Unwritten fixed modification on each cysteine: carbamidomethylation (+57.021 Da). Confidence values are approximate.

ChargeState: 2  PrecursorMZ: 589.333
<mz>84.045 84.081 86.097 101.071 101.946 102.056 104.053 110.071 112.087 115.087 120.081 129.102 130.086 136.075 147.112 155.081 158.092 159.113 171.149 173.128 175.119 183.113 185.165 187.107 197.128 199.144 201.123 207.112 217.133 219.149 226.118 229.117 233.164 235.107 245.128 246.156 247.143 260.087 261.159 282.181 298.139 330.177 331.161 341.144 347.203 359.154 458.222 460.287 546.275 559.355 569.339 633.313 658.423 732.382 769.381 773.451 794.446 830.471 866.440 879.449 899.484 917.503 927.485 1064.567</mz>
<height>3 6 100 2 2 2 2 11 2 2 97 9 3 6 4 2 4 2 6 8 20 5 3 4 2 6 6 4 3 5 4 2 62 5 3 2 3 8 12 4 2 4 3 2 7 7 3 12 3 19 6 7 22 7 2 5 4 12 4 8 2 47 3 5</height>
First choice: LFSGDVVLTAR
Est. probability: 0.99
Bond coverage: 10 of 10 | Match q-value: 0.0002 | From protein: Carbonyl reductase [NADPH] 1 (CBR1, P16152) | Protein positions: 28-38 | Species: Homo sapiens | Precursor neutral mass: 1176.651 Da | Stretches of unproven order: none
Annotated peaks: y1 = 175.119, y2 = 246.156, y3 = 347.203, y4 = 460.287, y5 = 559.355, y6 = 658.423, y7 = 773.451, y8 = 830.471, y9 = 917.503, y10 = 1064.567, b2 = 261.159, y1-NH3 = 158.092, y9-H2O = 899.484, b3-H2O = 330.177, a2 = 233.164, int(VV-CO) = 171.149, int(VV) = 199.144, int(FS-CO) = 207.112, int(FS) = 235.107, int(SGD) = 260.087, int(SGDV) = 359.154, imm(L/I) = 86.097, imm(R-NH3) = 112.087, imm(F) = 120.081

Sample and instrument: Source species: Homo sapiens. Cartilage proteins digested with trypsin; peptides trapped and separated on a PepMap C18 nano column (180 min acetonitrile gradient), Q Exactive positive mode DDA top-10; label-free quantification in Proteome Discoverer 2.2. Recorded for this sample: material: cartilage tissue; clinical group: osteoarthritis; extract: tryptic peptide digest. Proteins were subjected to digestion with trypsin. The fragmentation method was HCD, and the measurements were made on Q Exactive.